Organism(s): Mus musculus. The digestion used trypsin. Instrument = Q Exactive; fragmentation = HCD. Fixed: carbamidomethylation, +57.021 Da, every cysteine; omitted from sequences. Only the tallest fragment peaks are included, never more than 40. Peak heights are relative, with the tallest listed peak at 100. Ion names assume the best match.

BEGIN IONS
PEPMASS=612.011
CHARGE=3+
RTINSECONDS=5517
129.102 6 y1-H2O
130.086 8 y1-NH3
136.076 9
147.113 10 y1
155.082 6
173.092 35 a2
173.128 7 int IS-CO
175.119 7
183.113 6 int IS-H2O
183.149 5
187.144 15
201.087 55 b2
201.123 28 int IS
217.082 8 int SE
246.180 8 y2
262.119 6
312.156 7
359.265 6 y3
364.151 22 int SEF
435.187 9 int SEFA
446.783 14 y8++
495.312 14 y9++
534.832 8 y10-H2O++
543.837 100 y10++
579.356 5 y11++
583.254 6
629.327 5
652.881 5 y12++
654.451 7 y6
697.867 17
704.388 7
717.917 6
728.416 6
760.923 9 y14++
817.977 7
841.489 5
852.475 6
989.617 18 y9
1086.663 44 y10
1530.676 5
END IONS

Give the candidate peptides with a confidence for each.
- AEISEFAPPHTPVVLVK: 99%

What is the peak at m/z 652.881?
The ion y12++ gives the peak at m/z 652.881; it corresponds to the last 12 residues (FAPPHTPVVLVK), charge 2+.